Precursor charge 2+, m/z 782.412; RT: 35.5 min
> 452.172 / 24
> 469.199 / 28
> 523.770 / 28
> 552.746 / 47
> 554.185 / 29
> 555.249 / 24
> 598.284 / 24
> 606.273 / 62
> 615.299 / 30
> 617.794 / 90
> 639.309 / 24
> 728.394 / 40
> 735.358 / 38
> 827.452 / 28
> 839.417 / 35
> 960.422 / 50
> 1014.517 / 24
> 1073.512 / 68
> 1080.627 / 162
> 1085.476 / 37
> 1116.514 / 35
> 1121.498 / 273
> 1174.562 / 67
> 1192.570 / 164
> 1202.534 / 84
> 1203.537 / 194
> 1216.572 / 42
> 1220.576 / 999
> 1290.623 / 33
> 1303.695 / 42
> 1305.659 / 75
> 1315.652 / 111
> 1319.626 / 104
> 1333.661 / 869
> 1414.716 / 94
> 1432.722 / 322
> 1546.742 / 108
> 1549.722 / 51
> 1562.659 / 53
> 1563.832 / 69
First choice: LFTDEGKDTNVIVL
Chance of being right: 75%
Precursor neutral mass: 1562.809 Da
Fragment ions:
> 452.172 / 24 [?]
> 469.199 / 28 [?]
> 523.770 / 28 [?]
> 552.746 / 47 [b10-NH3(2+)]
> 554.185 / 29 [?]
> 555.249 / 24 [?]
> 598.284 / 24 [?]
> 606.273 / 62 [b5]
> 615.299 / 30 [?]
> 617.794 / 90 [?]
> 639.309 / 24 [?]
> 728.394 / 40 [?]
> 735.358 / 38 [?]
> 827.452 / 28 [?]
> 839.417 / 35 [?]
> 960.422 / 50 [?]
> 1014.517 / 24 [?]
> 1073.512 / 68 [?]
> 1080.627 / 162 [?]
> 1085.476 / 37 [?]
> 1116.514 / 35 [?]
> 1121.498 / 273 [b10]
> 1174.562 / 67 [?]
> 1192.570 / 164 [?]
> 1202.534 / 84 [?]
> 1203.537 / 194 [b11-NH3]
> 1216.572 / 42 [?]
> 1220.576 / 999 [b11]
> 1290.623 / 33 [?]
> 1303.695 / 42 [?]
> 1305.659 / 75 [a12]
> 1315.652 / 111 [b12-H2O]
> 1319.626 / 104 [?]
> 1333.661 / 869 [b12]
> 1414.716 / 94 [b13-H2O]
> 1432.722 / 322 [b13]
> 1546.742 / 108 [?]
> 1549.722 / 51 [?]
> 1562.659 / 53 [?]
> 1563.832 / 69 [?]

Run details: Origin (species): Periconia digitata. The sample: strain: Y3 (CNCM I-4278); material: mycelium. The peptides come from proteins digested with trypsin. Instrument = timsTOF Pro.